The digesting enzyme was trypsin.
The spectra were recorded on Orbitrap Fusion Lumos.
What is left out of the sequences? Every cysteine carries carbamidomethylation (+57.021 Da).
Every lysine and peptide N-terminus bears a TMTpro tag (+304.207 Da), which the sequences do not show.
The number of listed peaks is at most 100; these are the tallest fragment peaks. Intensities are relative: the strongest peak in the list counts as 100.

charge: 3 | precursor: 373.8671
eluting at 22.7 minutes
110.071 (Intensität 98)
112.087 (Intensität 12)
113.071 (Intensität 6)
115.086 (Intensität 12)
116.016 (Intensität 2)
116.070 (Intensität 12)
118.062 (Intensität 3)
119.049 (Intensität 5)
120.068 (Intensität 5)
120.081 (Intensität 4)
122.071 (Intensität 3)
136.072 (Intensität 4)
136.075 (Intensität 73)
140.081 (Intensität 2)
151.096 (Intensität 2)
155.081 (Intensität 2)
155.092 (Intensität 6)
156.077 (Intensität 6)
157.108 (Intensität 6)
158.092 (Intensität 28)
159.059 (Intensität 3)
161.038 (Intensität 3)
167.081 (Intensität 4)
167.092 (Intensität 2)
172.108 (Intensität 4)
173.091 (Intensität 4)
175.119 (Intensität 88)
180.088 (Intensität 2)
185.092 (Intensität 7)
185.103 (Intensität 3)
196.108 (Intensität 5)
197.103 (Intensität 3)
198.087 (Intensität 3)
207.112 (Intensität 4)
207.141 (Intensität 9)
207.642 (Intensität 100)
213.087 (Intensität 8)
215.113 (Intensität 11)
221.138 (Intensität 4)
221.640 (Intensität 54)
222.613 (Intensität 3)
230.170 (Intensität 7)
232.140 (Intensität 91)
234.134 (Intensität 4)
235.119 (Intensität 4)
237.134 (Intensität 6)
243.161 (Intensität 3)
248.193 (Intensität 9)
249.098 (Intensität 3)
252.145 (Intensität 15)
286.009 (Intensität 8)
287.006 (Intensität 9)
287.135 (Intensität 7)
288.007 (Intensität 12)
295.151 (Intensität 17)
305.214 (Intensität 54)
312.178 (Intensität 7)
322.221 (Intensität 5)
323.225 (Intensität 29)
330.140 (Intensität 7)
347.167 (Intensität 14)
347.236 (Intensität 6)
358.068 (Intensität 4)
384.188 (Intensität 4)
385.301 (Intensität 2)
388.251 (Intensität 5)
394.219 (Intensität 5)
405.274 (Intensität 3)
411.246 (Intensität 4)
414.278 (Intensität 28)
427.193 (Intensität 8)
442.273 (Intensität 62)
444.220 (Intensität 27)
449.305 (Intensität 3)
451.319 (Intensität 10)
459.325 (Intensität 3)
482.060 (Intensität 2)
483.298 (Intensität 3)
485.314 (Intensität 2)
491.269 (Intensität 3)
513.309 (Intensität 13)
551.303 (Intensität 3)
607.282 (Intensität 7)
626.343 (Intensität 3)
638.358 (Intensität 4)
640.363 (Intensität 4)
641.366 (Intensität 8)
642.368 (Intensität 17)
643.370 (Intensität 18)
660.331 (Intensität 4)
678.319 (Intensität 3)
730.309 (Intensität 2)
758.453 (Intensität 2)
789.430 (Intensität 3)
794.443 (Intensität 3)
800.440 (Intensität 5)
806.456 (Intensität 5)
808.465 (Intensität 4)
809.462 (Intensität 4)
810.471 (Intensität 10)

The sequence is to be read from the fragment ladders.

In neutral form, the 3+ precursor at m/z 373.8671 has a mass of 1118.579 Da.

With water plus a proton (19.018) as the starting point, the y ladder from the C-terminus reads:
y1 175.119: +156.101 = R
y2 232.140: +57.021 = G
y3 347.167: +115.027 = D
y4 444.220: +97.053 = P
y5 607.282: +163.062 = Y
y6 678.319: +71.037 = A
Beyond the last y ion, up to the whole peptide (MH+): 441.27 = H with the terminal +304.21

b ions: N-terminus first, starting mass one proton (1.007):
b1 442.273: +441.266 = H with the terminal +304.21
b2 513.309: +71.036 = A

Spectrum assigned to HAYPDGR (calc. 1118.579 Da).

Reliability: 99%
Identified fragments: 110.071 [H immonium] | 112.087 [R-NH3 immonium] | 136.075 [Y immonium] | 157.108 [y1-H2O] | 158.092 [y1-NH3] | 175.119 [y1] | 185.092 [int PD-CO] | 213.087 [int PD] | 215.113 [y2-NH3] | 221.640 [b1²⁺] | 222.613 [y4²⁺] | 232.140 [y2] | 305.214 [cleaved tag] | 330.140 [y3-NH3] | 347.167 [y3] | 414.278 [a1] | 427.193 [y4-NH3] | 442.273 [b1] | 444.220 [y4] | 485.314 [a2] | 513.309 [b2] | 607.282 [y5] | 678.319 [y6]